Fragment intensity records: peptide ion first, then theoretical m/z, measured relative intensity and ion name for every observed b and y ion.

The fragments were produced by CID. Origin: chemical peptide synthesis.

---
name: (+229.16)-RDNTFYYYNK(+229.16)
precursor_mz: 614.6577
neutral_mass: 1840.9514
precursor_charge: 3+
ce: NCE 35
ions:
- [251.153, 15, "b2++"]
- [327.195, 9, "y3++"]
- [358.698, 6, "b4++"]
- [376.276, 61, "y1"]
- [432.232, 21, "b5++"]
- [490.319, 70, "y2"]
- [501.298, 18, "b2"]
- [513.764, 61, "b6++"]
- [563.792, 15, "y6++"]
- [595.296, 100, "b7++"]
- [653.382, 64, "y3"]
- [676.827, 52, "b8++"]
- [716.389, 3, "b4"]
- [728.851, 3, "y9++"]
- [733.849, 33, "b9++"]
- [816.445, 42, "y4"]
- [863.457, 6, "b5"]
- [979.509, 12, "y5"]
- [1026.521, 12, "b6"]
- [1189.584, 9, "b7"]
- [1341.668, 6, "y8"]

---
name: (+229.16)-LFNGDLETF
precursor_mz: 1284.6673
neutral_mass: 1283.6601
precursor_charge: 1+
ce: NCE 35
ions:
- [490.323, 7, "b2"]
- [604.366, 11, "b3"]
- [661.387, 5, "b4"]
- [776.414, 100, "b5"]
- [889.498, 30, "b6"]
- [942.420, 5, "y8"]
- [1018.541, 95, "b7"]
- [1119.588, 50, "b8"]

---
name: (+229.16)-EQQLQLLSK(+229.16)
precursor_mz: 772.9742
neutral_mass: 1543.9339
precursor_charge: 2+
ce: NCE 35
ions:
- [359.213, 40, "b1"]
- [376.276, 49, "y1"]
- [463.308, 99, "y2"]
- [487.271, 38, "b2"]
- [576.392, 86, "y3"]
- [593.871, 3, "y8++"]
- [615.330, 82, "b3"]
- [689.476, 78, "y4"]
- [728.414, 73, "b4"]
- [817.534, 68, "y5"]
- [856.473, 100, "b5"]
- [930.619, 64, "y6"]
- [969.557, 88, "b6"]
- [1058.677, 30, "y7"]
- [1082.641, 87, "b7"]
- [1169.673, 41, "b8"]
- [1186.736, 40, "y8"]

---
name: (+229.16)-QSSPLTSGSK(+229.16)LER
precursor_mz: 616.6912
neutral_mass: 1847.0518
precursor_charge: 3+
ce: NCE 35
ions:
- [175.119, 3, "y1"]
- [304.162, 2, "y2"]
- [358.229, 11, "b1"]
- [387.755, 2, "y4++"]
- [417.246, 4, "y3"]
- [431.271, 3, "y5++"]
- [445.261, 7, "b2"]
- [459.782, 5, "y6++"]
- [503.298, 7, "y7++"]
- [532.293, 21, "b3"]
- [553.822, 10, "y8++"]
- [658.890, 23, "y10++"]
- [702.406, 19, "y11++"]
- [716.414, 17, "b10++"]
- [742.430, 11, "b5"]
- [745.922, 40, "y12++"]
- [772.956, 9, "b11++"]
- [774.503, 2, "y4"]
- [837.477, 100, "b12++"]
- [843.477, 4, "b6"]
- [861.536, 3, "y5"]
- [918.557, 4, "y6"]
- [930.509, 2, "b7"]
- [987.531, 2, "b8"]
- [1005.589, 5, "y7"]
- [1074.563, 1, "b9"]
- [1106.637, 4, "y8"]
- [1316.774, 4, "y10"]
- [1490.838, 1, "y12"]

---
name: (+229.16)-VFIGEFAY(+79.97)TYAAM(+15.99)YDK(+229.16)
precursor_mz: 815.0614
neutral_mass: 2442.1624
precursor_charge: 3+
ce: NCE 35
ions:
- [329.239, 4, "b1"]
- [376.276, 59, "y1"]
- [401.204, 10, "y4++"]
- [436.723, 17, "y5++"]
- [472.241, 15, "y6++"]
- [476.307, 4, "b2"]
- [491.303, 71, "y2"]
- [553.773, 16, "y7++"]
- [589.391, 7, "b3"]
- [604.297, 11, "y8++"]
- [646.413, 6, "b4"]
- [654.366, 100, "y3"]
- [725.812, 23, "y9++"]
- [761.330, 13, "y10++"]
- [775.455, 30, "b5"]
- [801.401, 52, "y4"]
- [834.865, 4, "y11++"]
- [872.439, 62, "y5"]
- [899.386, 4, "y12++"]
- [922.524, 20, "b6"]
- [927.897, 2, "y13++"]
- [943.476, 51, "y6"]
- [984.439, 5, "y14++"]
- [993.561, 18, "b7"]
- [1057.973, 4, "y15++"]
- [1106.539, 12, "y7"]
- [1207.587, 5, "y8"]
- [1236.590, 20, "b8"]
- [1337.638, 16, "b9"]
- [1500.701, 15, "b10"]
- [1571.739, 15, "b11"]
- [1642.776, 5, "b12"]

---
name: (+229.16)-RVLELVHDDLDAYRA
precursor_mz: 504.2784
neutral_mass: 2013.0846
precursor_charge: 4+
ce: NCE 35
ions:
- [359.564, 9, "b7+++"]
- [364.237, 2, "b4++"]
- [397.906, 23, "b8+++"]
- [409.219, 5, "y3"]
- [420.779, 5, "b5++"]
- [436.249, 100, "b9+++"]
- [470.313, 22, "b6++"]
- [472.897, 1, "y12+++"]
- [473.943, 14, "b10+++"]
- [480.257, 15, "y4"]
- [485.340, 2, "b2"]
- [512.286, 7, "b11+++"]
- [535.965, 3, "b12+++"]
- [538.244, 1, "y9++"]
- [538.843, 11, "b7++"]
- [595.283, 24, "y5"]
- [596.356, 11, "b8++"]
- [644.320, 1, "y11++"]
- [653.869, 13, "b9++"]
- [708.367, 8, "y6"]
- [710.411, 2, "b10++"]
- [823.394, 4, "y7"]
- [938.421, 3, "y8"]
- [939.619, 3, "b6"]

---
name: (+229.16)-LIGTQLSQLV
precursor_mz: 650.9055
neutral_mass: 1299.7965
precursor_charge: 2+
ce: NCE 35
ions:
- [231.170, 33, "y2"]
- [343.254, 33, "b1"]
- [446.261, 17, "y4"]
- [456.338, 50, "b2"]
- [559.345, 17, "y5"]
- [614.407, 17, "b4"]
- [742.466, 50, "b5"]
- [845.473, 17, "y8"]
- [855.550, 100, "b6"]
- [942.582, 33, "b7"]
- [1070.641, 100, "b8"]

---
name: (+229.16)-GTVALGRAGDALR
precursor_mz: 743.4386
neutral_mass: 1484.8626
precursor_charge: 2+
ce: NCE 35
ions:
- [288.203, 1, "y2"]
- [301.666, 2, "y6++"]
- [359.240, 62, "y3"]
- [388.239, 2, "b2"]
- [408.228, 1, "y8++"]
- [474.267, 3, "y4"]
- [487.308, 4, "b3"]
- [500.288, 1, "y10++"]
- [531.289, 6, "y5"]
- [549.823, 2, "y11++"]
- [558.345, 5, "b4"]
- [564.322, 21, "b10++"]
- [599.841, 7, "b11++"]
- [600.346, 2, "y12++"]
- [602.326, 6, "y6"]
- [656.383, 16, "b12++"]
- [671.429, 7, "b5"]
- [728.450, 8, "b6"]
- [758.427, 1, "y7"]
- [815.448, 2, "y8"]
- [884.552, 5, "b7"]
- [999.569, 1, "y10"]
- [1012.610, 3, "b9"]
- [1127.637, 100, "b10"]
- [1198.674, 3, "b11"]
- [1199.686, 2, "y12"]
- [1311.758, 14, "b12"]

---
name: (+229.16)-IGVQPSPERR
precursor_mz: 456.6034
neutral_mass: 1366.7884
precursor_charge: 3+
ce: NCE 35
ions:
- [166.114, 26, "y2++"]
- [175.119, 12, "y1"]
- [230.635, 8, "y3++"]
- [279.161, 6, "y4++"]
- [331.220, 2, "y2"]
- [343.254, 5, "b1"]
- [371.204, 14, "y6++"]
- [400.276, 100, "b2"]
- [435.233, 69, "y7++"]
- [484.767, 2, "y8++"]
- [499.344, 25, "b3"]
- [513.278, 8, "y9++"]
- [557.315, 15, "y4"]
- [597.346, 16, "b9++"]
- [627.403, 25, "b4"]
- [644.347, 2, "y5"]
- [724.456, 6, "b5"]
- [741.400, 6, "y6"]
- [811.488, 2, "b6"]
- [1037.583, 11, "b8"]

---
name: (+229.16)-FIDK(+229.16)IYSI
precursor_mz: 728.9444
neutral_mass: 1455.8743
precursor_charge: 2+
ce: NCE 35
ions:
- [377.239, 15, "b1"]
- [481.807, 24, "b4++"]
- [490.323, 10, "b2"]
- [538.349, 44, "b5++"]
- [540.829, 2, "y7++"]
- [605.350, 100, "b3"]
- [619.881, 61, "b6++"]
- [663.397, 62, "b7++"]
- [852.539, 66, "y5"]
- [962.608, 2, "b4"]
- [967.566, 14, "y6"]
- [1075.692, 3, "b5"]
- [1080.650, 16, "y7"]

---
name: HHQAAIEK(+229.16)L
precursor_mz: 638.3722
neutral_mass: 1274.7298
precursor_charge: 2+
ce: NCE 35
ions:
- [275.125, 33, "b2"]
- [403.184, 3, "b3"]
- [437.284, 4, "y6++"]
- [474.221, 8, "b4"]
- [489.360, 17, "y2"]
- [501.313, 7, "y7++"]
- [545.258, 14, "b5"]
- [569.843, 100, "y8++"]
- [572.825, 36, "b8++"]
- [618.402, 14, "y3"]
- [658.342, 7, "b6"]
- [731.486, 9, "y4"]
- [787.385, 4, "b7"]
- [802.524, 15, "y5"]
- [873.561, 35, "y6"]
- [1001.619, 58, "y7"]
- [1138.678, 1, "y8"]

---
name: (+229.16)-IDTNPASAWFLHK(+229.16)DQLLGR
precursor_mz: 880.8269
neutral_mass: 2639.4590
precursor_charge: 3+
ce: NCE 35
ions:
- [343.254, 6, "b1"]
- [345.224, 4, "y3"]
- [458.309, 36, "y4"]
- [529.830, 6, "y7++"]
- [559.329, 7, "b3"]
- [586.367, 51, "y5"]
- [598.359, 9, "y8++"]
- [654.901, 13, "y9++"]
- [673.372, 25, "b4"]
- [701.394, 13, "y6"]
- [728.435, 12, "y10++"]
- [770.425, 2, "b5"]
- [791.914, 5, "b12++"]
- [821.475, 4, "y11++"]
- [841.462, 9, "b6"]
- [856.994, 7, "y12++"]
- [900.510, 6, "y13++"]
- [928.494, 4, "b7"]
- [970.543, 11, "b13++"]
- [984.555, 23, "y15++"]
- [999.531, 12, "b8"]
- [1028.057, 100, "b14++"]
- [1041.576, 11, "y16++"]
- [1058.652, 10, "y7"]
- [1092.100, 53, "y17++"]
- [1148.628, 8, "b16++"]
- [1149.613, 30, "y18++"]
- [1185.610, 6, "b9"]
- [1195.711, 12, "y8"]
- [1205.170, 4, "b17++"]
- [1233.681, 24, "b18++"]
- [1308.795, 6, "y9"]
- [1332.679, 3, "b10"]
- [1445.763, 5, "b11"]
- [1455.863, 4, "y10"]
- [1582.822, 1, "b12"]
- [1641.943, 2, "y11"]